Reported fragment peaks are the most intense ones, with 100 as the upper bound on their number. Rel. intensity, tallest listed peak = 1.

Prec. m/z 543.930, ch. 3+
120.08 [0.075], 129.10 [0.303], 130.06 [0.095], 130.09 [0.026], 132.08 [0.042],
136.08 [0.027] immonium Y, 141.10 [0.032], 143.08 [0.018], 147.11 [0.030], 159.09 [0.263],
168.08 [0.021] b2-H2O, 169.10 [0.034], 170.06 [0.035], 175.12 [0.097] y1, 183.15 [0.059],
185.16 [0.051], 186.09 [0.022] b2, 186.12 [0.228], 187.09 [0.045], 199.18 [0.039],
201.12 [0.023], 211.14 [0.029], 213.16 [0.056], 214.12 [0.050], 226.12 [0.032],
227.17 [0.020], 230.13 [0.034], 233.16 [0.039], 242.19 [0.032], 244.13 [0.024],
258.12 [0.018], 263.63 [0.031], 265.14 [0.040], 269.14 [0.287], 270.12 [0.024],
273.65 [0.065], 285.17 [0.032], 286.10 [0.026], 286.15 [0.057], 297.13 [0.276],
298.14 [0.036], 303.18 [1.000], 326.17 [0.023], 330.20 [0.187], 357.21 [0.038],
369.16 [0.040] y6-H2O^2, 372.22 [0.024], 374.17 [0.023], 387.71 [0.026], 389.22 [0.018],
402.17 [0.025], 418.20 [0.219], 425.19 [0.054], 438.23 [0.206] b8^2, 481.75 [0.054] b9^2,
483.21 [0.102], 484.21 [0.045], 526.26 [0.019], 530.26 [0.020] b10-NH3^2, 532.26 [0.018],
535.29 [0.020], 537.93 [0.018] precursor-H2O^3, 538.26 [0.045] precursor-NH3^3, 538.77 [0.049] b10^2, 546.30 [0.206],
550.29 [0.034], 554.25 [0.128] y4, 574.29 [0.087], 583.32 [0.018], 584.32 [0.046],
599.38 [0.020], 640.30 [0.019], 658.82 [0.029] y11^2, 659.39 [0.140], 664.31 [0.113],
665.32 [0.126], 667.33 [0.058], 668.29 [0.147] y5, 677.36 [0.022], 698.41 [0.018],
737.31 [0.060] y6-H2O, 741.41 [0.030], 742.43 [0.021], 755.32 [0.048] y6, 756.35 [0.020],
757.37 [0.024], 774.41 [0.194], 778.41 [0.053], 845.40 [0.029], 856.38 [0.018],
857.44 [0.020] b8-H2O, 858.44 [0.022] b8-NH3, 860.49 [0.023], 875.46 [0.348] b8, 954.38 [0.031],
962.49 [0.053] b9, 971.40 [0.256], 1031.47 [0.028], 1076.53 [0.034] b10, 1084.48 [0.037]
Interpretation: QGKYDIGISNESYR
Probability correct: 0.90
Mods: none; Calculated monoisotopic mass: 1628.7794 Da; Bond coverage: 6 of 13; Measured neutral mass: 1628.768 Da

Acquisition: This sample is of Maribacter sp. MAR_2009_72 origin. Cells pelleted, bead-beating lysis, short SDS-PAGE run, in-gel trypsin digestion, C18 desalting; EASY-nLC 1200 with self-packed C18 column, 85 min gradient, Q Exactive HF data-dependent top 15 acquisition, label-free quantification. The sample: strain: MAR_2009_72 (DSM 29384); material: cells; medium: HaHa_100V with 0.3 g/L casamino acids; treatment: galactose; dose: 2 g/L; time: harvest at OD600 0.25. The digest was prepared with trypsin. Run on Q Exactive HF, fragmented with HCD.